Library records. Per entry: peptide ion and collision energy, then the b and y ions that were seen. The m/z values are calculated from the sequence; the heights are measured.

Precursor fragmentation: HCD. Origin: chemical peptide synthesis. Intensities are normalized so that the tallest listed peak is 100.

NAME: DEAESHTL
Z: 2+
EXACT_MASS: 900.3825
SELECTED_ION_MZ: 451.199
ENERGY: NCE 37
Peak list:
132.102/10 "y1",
233.150/12 "y2",
245.077/100 "b2",
316.114/5 "b3",
370.208/30 "y3",
457.241/24 "y4",
586.283/15 "y5",
657.320/19 "y6"

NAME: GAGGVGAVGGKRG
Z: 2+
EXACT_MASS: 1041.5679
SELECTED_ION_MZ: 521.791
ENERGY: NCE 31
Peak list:
129.066/12 "b2",
243.109/25 "b4",
342.177/26 "b5",
351.206/12 "y8^2",
429.251/16 "y10^2",
457.762/51 "y11^2",
470.236/14 "b7",
474.278/67 "y5",
484.275/28 "b12^2",
493.281/9 "y12^2",
573.347/49 "y6",
644.384/27 "y7",
701.405/100 "y8",
800.474/10 "y9",
914.517/17 "y11"

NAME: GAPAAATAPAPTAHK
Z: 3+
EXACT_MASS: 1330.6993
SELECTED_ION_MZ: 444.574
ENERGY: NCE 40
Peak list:
129.066/13 "b2",
147.113/8 "y1",
226.119/26 "b3",
277.158/15 "y5^2",
284.172/45 "y2",
297.156/23 "b4",
355.209/21 "y3",
361.203/9 "y7^2",
368.193/9 "b5",
439.230/7 "b6",
456.257/21 "y4",
553.309/100 "y5",
593.304/6 "b14^2",
624.346/23 "y6",
721.399/30 "y7",
792.436/5 "y8",
893.484/3 "y9",
964.521/1 "y10",
1035.558/2 "y11"

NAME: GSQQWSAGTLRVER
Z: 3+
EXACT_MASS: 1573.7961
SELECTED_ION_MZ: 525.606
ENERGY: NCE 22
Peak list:
145.061/6 "b2",
175.119/1 "y1",
273.119/21 "b3",
387.235/2 "y6^2",
401.178/9 "b4",
415.746/8 "y7^2",
451.264/12 "y8^2",
494.780/57 "y9^2",
587.257/7 "b5",
587.820/100 "y10^2",
651.849/93 "y11^2",
674.289/1 "b6",
715.879/15 "y12^2"